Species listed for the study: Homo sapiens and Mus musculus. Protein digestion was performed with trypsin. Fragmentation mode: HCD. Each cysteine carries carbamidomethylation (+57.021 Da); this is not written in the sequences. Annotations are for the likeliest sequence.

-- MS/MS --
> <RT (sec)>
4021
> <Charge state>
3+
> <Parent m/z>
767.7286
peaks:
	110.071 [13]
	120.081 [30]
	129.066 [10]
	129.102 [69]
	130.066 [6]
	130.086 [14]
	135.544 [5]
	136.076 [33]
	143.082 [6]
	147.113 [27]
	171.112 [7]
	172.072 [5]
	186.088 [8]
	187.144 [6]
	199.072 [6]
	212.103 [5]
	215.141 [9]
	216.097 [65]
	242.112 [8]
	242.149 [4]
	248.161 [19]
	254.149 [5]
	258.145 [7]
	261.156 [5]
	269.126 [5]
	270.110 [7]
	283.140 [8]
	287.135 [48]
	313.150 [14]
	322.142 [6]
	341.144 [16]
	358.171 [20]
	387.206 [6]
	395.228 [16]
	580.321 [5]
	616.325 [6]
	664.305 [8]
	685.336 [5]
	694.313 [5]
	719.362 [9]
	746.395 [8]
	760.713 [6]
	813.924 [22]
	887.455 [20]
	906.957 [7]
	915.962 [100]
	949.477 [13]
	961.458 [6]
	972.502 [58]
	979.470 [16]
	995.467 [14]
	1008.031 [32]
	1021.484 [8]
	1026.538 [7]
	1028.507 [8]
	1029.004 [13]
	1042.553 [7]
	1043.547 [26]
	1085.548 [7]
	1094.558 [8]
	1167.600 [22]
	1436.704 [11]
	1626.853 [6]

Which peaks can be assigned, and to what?
Imm-F = 120.081; y(1)-H2O = 129.102; y(1)-NH3 = 130.086; Imm-Y = 136.076; int. AA = 143.082; y(1) = 147.113; int. LG = 171.112; int. NA = 186.088; b(2)-NH3 = 199.072; b(2) = 216.097; int. ALG = 242.149; y(2) = 248.161; b(3)-H2O = 269.126; b(3)-NH3 = 270.110; b(3) = 287.135; b(4)-NH3 = 341.144; b(4) = 358.171; y(3) = 395.228; y(13) 2+ = 813.924; y(14) 2+ = 887.455; y(15)-H2O 2+ = 906.957; y(15) 2+ = 915.962; y(16) 2+ = 972.502; y(17) 2+ = 1008.031; b(10) = 1021.484; y(18) 2+ = 1043.547; y(9) = 1167.600; y(13) = 1626.853

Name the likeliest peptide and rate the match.
TNAALGFSQMLPRDQYLFTK, 99%

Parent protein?
Mitochondrial inner membrane m-AAA protease component paraplegin (Spg7, Q3ULF4, Mus musculus), residues 600 to 619.

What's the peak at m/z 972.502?
mz=972.502; ion=y(16) 2+; description=the last 16 residues (LGFSQMLPRDQYLFTK), charge 2+

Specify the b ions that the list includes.
b2, b3, b4 and b10.

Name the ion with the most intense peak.
The signal at m/z 915.962 corresponds to y(15) 2+, namely the last 15 residues (GFSQMLPRDQYLFTK), charge 2+.